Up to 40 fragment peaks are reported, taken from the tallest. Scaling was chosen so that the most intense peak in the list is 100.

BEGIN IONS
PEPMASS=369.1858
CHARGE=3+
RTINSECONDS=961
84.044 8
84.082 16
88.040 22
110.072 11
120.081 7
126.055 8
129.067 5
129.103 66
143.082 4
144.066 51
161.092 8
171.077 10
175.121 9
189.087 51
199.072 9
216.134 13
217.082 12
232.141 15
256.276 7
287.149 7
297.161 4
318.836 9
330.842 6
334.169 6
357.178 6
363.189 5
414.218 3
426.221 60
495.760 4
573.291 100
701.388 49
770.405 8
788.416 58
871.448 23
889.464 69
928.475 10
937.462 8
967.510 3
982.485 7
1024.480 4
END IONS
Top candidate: DTTSKFGHGR - 99%
Modified residues: none
Error: +3.9 ppm
Precursor neutral mass: 1104.536 Da
Peak labels:
175.121: y1
232.141: y2
426.221: y4
573.291: y5
287.149: y5(2+)
701.388: y6
788.416: y7
889.464: y8
297.161: y8(3+)
495.760: y9(2+)
330.842: y9(3+)
217.082: b2
770.405: y7-H2O
871.448: y8-H2O
199.072: b2-H2O
88.040: a1
189.087: a2
216.134: int(SK)
84.082: imm. K-NH3
110.072: imm. H
120.081: imm. F

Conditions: Sample: Homo sapiens. Measurement was carried out with no protease digestion. Measurements were performed with orbitrap as the instrument.